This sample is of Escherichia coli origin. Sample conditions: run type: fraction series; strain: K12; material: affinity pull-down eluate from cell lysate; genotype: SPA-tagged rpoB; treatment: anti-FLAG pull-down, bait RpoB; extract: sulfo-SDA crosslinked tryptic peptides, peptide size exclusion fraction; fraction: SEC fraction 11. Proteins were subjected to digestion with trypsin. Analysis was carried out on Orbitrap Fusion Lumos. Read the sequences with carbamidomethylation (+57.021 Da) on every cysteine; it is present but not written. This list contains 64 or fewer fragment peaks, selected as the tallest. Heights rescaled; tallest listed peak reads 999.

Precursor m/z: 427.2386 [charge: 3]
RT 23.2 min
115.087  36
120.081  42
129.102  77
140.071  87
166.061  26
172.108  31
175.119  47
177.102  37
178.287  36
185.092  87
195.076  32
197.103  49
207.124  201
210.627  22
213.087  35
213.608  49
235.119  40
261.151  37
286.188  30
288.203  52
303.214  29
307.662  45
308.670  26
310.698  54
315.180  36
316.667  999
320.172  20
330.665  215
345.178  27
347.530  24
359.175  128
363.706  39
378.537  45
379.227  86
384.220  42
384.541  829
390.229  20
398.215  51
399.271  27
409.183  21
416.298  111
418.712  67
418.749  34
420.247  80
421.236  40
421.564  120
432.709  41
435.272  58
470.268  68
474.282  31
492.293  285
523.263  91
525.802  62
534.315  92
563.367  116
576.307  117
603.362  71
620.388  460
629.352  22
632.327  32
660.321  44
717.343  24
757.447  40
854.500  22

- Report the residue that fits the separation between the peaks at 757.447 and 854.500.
  The gap is 97.053, which matches proline (P), residue mass 97.053.

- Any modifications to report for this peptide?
  Yes - cyclisation to pyroglutamate on the N-terminus.

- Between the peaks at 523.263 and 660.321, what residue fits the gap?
  The residue matching the gap of 137.058 is histidine (H), residue mass 137.059.

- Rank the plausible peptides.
  [Gln->pyro-Glu]-QTGRPHGFLRK
ID confidence: 99%

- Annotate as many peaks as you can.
  immonium F at 120.081, y1-H2O+ at 129.102, a2+ at 185.092, b2-H2O+ at 195.076, b2+ at 213.087, b4++ at 213.608, y2-NH3+ at 286.188, y2+ at 303.214, y5++ at 310.698, internal TGR at 315.180, b6++ at 330.665, b7++ at 359.175, y6++ at 379.227, y10+++ at 390.229, y3-NH3+ at 399.271, b4-NH3+ at 409.183, y3+ at 416.298, parent-H2O+++ at 421.236, parent-NH3+++ at 421.564, b8++ at 432.709, internal GFLR at 474.282, b5+ at 523.263, y9-NH3++ at 525.802, y9++ at 534.315, y4+ at 563.367, y5-NH3+ at 603.362, y5+ at 620.388, a6+ at 632.327, b6+ at 660.321, b7+ at 717.343, y6+ at 757.447, y7+ at 854.500